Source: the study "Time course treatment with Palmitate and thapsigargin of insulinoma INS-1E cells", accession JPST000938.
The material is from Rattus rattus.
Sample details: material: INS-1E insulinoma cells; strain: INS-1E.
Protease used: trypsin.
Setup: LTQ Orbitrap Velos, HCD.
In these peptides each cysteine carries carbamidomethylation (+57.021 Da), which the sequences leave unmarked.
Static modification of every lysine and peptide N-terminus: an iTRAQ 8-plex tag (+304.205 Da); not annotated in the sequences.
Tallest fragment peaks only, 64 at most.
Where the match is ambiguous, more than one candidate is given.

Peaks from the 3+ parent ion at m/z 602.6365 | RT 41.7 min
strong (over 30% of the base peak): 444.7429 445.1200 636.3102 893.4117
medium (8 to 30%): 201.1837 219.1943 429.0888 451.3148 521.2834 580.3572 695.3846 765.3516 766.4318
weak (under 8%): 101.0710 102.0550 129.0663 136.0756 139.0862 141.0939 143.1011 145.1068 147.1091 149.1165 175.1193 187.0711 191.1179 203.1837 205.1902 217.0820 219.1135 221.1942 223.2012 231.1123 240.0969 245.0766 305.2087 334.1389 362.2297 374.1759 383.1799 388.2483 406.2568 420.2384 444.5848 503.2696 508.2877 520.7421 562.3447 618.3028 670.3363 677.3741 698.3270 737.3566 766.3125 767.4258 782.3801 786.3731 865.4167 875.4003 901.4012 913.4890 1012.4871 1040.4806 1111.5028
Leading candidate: TDDEQFADEK [confident]
Elemental formula: C63[13C]14H120N18[15N]2O29; Calculated monoisotopic mass: 1804.8940 Da; Precursor error: -3.5 ppm; Matched intensity: 44%; Bonds covered: 9 of 9; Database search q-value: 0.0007; Source protein: Calcium binding protein 39-like (Cab39l, F7FIZ4); Protein positions: 313-322
Peak labels: y1 = 451.3148, y2 = 580.3572, y3 = 695.3846, y5 = 913.4890, b1 = 406.2568, b2 = 521.2834, b3 = 636.3102, b4 = 765.3516, b5 = 893.4117, b6 = 1040.4806, b7 = 1111.5028, y2-18 = 562.3447, y3-18 = 677.3741, b2-18 = 503.2696, b3-18 = 618.3028, b5-18 = 875.4003, a4 = 737.3566, a5 = 865.4167, a6 = 1012.4871, int FAD = 334.1389, Q immonium = 101.0710, E immonium = 102.0550, cleaved tag = 305.2087